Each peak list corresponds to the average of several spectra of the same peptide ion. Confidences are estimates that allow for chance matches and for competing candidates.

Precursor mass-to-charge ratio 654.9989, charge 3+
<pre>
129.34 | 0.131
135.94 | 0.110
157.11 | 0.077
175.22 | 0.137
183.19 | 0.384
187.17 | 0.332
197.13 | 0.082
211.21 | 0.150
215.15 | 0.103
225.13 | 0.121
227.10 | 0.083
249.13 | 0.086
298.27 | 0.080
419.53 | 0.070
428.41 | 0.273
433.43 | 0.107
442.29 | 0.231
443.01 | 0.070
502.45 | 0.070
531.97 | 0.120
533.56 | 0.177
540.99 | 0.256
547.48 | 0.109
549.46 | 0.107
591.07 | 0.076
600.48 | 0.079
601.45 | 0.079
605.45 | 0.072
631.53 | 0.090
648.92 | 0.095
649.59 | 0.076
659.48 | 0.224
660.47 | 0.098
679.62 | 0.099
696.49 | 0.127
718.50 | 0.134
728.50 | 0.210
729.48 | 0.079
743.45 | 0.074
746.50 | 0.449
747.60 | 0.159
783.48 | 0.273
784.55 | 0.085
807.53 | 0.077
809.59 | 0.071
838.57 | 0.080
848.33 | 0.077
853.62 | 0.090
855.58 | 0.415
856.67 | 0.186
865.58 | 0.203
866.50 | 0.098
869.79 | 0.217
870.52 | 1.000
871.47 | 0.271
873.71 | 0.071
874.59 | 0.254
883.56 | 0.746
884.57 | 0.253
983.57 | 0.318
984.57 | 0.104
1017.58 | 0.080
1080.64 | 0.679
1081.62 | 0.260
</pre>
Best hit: RPLYESHPLSSFSWTR, 99%
Formula: C90H131N25O25 | Calculated monoisotopic mass: 1961.9748 Da | Explained intensity: 63% | Backbone bonds with an ion: 10 of 15
Labelled peaks:
157.11,y(1)-H2O
175.22,y(1)
442.29,b(7)++
502.45,a(4)
531.97,y(9)-H2O++
540.99,y(9)++
547.48,b(9)++
549.46,y(4)
591.07,b(10)++
600.48,y(10)-H2O++
659.48,b(5)
660.47,b(5) isotope
696.49,y(5)
718.50,a(6)
728.50,b(6)-H2O
746.50,b(6)
747.60,b(6) isotope
783.48,y(6)
784.55,y(6) isotope
855.58,y(14)++
865.58,b(7)-H2O
870.52,y(7)
871.47,y(7) isotope
883.56,b(7)
884.57,b(7) isotope
983.57,y(8)
984.57,y(8) isotope
1080.64,y(9)
1081.62,y(9) isotope

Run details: The material is from Zea mays. Frag. method: HCD. Fragment masses are of low resolution, good to about 0.5 m/z.